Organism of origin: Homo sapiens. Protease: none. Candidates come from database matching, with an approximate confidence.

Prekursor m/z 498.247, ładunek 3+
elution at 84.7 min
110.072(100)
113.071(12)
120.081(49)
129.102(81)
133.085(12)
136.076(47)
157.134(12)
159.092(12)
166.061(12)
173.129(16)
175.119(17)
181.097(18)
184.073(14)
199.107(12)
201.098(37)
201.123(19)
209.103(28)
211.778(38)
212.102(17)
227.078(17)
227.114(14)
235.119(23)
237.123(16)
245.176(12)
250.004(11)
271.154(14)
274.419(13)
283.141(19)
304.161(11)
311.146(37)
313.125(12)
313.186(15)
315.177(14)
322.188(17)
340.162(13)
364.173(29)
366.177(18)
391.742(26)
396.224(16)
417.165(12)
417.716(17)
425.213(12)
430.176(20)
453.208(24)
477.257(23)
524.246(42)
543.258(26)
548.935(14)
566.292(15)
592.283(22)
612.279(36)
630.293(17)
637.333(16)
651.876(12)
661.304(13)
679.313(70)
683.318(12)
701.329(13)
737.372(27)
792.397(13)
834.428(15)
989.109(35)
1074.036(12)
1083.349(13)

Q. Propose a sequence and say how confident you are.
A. M(ox)PNALSALSDLHAH
Chance of being right: 0.99

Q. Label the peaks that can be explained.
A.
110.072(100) immonium H
113.071(12) ?
120.081(49) ?
129.102(81) ?
133.085(12) ?
136.076(47) ?
157.134(12) ?
159.092(12) ?
166.061(12) ?
173.129(16) ?
175.119(17) ?
181.097(18) b2-CH4SO
184.073(14) ?
199.107(12) ?
201.098(37) ?
201.123(19) ?
209.103(28) y2-H2O
211.778(38) ?
212.102(17) ?
227.078(17) ?
227.114(14) y2
235.119(23) ?
237.123(16) ?
245.176(12) ?
250.004(11) ?
271.154(14) ?
274.419(13) ?
283.141(19) internal-PNA
304.161(11) ?
311.146(37) ?
313.125(12) ?
313.186(15) ?
315.177(14) ?
322.188(17) internal-LHA
340.162(13) y6++
364.173(29) y3
366.177(18) b4-CH4SO
391.742(26) ?
396.224(16) internal-PNAL
417.165(12) ?
417.716(17) ?
425.213(12) ?
430.176(20) b4
453.208(24) internal-SDLH
477.257(23) y4
524.246(42) ?
543.258(26) b5
548.935(14) ?
566.292(15) b6-CH4SO
592.283(22) y5
612.279(36) b6-H2O
630.293(17) b6
637.333(16) b7-CH4SO
651.876(12) ?
661.304(13) y6-H2O
679.313(70) y6
683.318(12) b7-H2O
701.329(13) b7
737.372(27) ?
792.397(13) y7
834.428(15) ?
989.109(35) ?
1074.036(12) ?
1083.349(13) ?

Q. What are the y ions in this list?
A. y2, y3, y4, y5, y6 and y7.

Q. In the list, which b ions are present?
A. b4, b5, b6 and b7.

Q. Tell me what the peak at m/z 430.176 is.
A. You are looking at b4 at m/z 430.176, which corresponds to the first 4 residues (MPNA), charge 1+.

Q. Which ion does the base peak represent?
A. That peak, m/z 110.072, is immonium H: the immonium ion of histidine.